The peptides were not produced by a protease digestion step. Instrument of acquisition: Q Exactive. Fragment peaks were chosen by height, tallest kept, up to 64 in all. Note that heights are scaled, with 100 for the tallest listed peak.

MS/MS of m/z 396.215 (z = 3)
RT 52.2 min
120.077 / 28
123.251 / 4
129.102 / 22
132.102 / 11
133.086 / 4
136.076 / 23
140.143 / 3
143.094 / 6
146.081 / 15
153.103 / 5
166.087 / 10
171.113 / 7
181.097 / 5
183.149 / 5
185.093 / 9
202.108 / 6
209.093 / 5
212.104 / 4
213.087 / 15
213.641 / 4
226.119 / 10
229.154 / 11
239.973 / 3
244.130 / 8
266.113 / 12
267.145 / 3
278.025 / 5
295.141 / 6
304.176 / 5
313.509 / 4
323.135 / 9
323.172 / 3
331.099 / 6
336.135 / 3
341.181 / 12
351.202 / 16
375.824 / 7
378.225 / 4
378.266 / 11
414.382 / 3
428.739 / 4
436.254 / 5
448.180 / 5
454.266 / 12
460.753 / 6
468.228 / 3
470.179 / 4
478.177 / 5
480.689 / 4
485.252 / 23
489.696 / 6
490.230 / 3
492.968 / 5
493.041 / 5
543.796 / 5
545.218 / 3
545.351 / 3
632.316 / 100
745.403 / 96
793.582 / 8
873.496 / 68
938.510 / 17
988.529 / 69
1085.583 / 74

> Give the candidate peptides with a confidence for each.
TPDKIFRYF
Reliability: very strong, 99%

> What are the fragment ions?
632.32: y4
745.40: y5
1085.58: y8
988.53: y7
873.50: y6
485.25: y3
136.08: immonium Y
213.09: internal PD
341.18: internal PDK
454.27: internal PDKI
166.09: y1
185.09: internal PD-CO
244.13: internal DK
171.11: a2
181.10: b2-H2O
304.18: internal FR
428.74: y6-NH3²⁺
468.23: y3-NH3